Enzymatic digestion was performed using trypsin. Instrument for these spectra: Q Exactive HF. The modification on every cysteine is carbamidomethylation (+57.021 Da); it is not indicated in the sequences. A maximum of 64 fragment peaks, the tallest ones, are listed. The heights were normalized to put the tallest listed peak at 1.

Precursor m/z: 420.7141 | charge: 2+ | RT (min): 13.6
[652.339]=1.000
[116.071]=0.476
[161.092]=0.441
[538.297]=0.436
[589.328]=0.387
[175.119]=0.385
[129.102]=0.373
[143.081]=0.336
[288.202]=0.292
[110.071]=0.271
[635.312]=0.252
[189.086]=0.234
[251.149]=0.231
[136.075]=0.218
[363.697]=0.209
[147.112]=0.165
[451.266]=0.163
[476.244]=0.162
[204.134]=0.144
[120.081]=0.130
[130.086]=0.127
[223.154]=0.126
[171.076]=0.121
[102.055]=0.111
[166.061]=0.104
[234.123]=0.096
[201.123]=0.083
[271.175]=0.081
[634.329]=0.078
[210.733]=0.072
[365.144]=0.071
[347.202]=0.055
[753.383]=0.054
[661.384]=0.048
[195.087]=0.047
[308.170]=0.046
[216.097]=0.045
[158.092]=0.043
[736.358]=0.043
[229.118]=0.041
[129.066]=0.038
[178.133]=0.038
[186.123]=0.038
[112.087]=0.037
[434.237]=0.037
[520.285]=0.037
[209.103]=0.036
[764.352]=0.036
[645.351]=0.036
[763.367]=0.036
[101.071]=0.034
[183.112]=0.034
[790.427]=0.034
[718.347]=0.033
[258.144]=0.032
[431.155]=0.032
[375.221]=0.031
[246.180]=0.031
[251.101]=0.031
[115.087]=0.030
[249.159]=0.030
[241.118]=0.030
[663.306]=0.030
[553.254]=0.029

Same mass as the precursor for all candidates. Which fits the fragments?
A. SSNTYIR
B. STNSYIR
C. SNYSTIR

Best fit: B
Series b and y, matched ions: 4 for A, 7 for B and 4 for C.

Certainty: 99%
Marked peaks:
112.087: immonium R-NH3
136.075: immonium Y
158.092: y1-NH3
161.092: a2
171.076: b2-H2O
175.119: y1
189.086: b2
216.097: internal-TN
251.101: internal-SY
271.175: y2-NH3
288.202: y2
365.144: internal-NSY
434.237: y3-NH3
451.266: y3
520.285: y4-H2O
538.297: y4
634.329: y5-H2O
635.312: y5-NH3
652.339: y5
736.358: y6-NH3
753.383: y6